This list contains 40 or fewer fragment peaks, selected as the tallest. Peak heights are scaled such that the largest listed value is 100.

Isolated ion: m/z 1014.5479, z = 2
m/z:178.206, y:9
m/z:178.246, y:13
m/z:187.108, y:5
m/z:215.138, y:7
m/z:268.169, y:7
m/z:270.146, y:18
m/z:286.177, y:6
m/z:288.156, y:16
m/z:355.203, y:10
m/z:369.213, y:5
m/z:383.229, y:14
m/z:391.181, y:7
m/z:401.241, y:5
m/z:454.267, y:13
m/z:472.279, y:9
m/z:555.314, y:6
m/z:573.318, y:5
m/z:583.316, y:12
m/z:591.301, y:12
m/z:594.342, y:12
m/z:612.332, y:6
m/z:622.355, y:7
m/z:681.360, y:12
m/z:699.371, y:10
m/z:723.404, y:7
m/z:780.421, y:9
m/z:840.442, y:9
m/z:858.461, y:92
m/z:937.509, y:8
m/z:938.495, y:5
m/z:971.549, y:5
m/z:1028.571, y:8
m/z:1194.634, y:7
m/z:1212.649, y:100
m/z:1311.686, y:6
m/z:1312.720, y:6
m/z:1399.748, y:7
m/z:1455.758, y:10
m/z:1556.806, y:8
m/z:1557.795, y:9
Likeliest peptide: SVTLATGSVPSGLPGLTVDEK (secure, 99%)
Molecular formula: C88H150N22O32; Monoisotopic mass: 2027.0787 Da; Mass error: +1.3 ppm; Neutral mass: 2027.081 Da; Stretches of unproven order: S1-V2, G7-V9, P10-S11, P14-L16, T17-V18, D19-K21
Fragment ions: 187.11 b2; 215.14 int(TL); 270.15 b3-18; 286.18 int(TLA); 288.16 b3; 369.21 int(PGLT); 383.23 b4-18; 391.18 y3; 401.24 b4; 454.27 b5-18; 472.28 b5; 555.31 b6-18; 573.32 b6; 591.30 y5; 612.33 b7-18; 699.37 b8-18; 840.44 y8-18; 858.46 y8; 971.55 y9; 1028.57 y10; 1194.63 y12-18; 1212.65 y12; 1455.76 y15; 1556.81 y16

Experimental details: The sample was prepared from Pyropia haitanensis. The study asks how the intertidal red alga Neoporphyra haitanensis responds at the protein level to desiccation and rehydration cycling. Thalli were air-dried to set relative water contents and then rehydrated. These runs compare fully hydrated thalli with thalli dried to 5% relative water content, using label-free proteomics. The sample: material: thalli; treatment: desiccation to 5% relative water content. Protease used: trypsin. Mass spectrometer Orbitrap Fusion Lumos, fragmentation HCD.